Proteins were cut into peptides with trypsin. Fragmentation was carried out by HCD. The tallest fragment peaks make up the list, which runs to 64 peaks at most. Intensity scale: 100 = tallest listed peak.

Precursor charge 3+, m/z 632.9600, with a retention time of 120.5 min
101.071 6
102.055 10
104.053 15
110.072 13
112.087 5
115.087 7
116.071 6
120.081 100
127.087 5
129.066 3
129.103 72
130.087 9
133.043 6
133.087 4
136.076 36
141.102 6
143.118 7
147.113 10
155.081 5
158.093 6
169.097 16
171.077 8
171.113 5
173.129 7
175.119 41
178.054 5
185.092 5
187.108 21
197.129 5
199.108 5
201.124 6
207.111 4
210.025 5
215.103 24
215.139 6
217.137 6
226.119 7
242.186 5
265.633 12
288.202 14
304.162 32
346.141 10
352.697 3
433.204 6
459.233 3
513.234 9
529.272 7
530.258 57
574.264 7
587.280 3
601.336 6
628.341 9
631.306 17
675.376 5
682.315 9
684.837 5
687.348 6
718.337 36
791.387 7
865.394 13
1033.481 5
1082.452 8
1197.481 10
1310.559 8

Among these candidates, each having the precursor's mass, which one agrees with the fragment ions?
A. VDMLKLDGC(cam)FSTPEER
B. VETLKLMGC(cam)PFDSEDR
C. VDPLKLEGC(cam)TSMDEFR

A
b and y ions matched: 14 for A, 1 for B and 3 for C.

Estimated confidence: 90%
Peak labels:
175.119: y1 +R
304.162: y2 +E
433.204: y3 +E
530.258: y4 +P
265.633: y4 2+
631.306: y5 +T
718.337: y6 +S
865.394: y7 +F
1082.452: y9 +GC(cam)
1197.481: y10 +D
1310.559: y11 +L
215.103: b2 +VD
346.141: b3 +M
459.233: b4 +L
158.093: y1-NH3
513.234: y4-NH3
187.108: a2
171.113: internal TP-CO
199.108: internal TP
242.186: internal LK
102.055: E immonium
104.053: M immonium
112.087: R-NH3 immonium
120.081: F immonium
133.043: C(cam) immonium